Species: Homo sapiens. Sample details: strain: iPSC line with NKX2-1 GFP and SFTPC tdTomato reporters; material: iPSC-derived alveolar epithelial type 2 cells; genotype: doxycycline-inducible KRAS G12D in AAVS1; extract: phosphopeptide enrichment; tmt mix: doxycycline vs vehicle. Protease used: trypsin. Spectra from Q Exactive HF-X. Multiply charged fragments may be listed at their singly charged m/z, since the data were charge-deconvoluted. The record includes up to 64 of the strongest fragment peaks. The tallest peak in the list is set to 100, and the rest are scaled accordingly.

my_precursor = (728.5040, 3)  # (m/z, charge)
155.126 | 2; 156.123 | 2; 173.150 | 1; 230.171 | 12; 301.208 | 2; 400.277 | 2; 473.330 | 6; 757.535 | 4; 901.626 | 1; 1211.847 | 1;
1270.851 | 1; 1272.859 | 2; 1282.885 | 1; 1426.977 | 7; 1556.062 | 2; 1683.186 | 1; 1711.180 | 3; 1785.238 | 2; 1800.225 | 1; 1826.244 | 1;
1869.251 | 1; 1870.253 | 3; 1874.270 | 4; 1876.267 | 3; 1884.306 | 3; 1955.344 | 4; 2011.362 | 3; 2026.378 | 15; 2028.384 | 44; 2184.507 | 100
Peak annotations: {"473.330": "y2", "901.626": "y4", "1426.977": "y7", "301.208": "b1", "400.277": "b2", "757.535": "b3", "1211.847": "b5", "1282.885": "b6", "1711.180": "b8", "1683.186": "a8", "230.171": "intact tag"}
Peptide call: (+229.16)-AVK(+229.16)PK(+229.16)AAK(+229.16)PK(+229.16)
Confidence in the match: 0.90
Mods: a TMT 6/10/11-plex tag on the N-terminus, a TMT 6/10/11-plex tag on K3, a TMT 6/10/11-plex tag on K5, a TMT 6/10/11-plex tag on K8 and a TMT 6/10/11-plex tag on K10 | Elemental formula: C88[13C]20H188N19[15N]5O21 | Monoisotopic mass: 2182.4904 Da | Precursor error: -0.1 ppm | Share of listed intensity explained: 18% | Measured neutral mass: 2182.490 Da | Order not fixed by the main ion series: P4-K5, A7-K8, P9-K10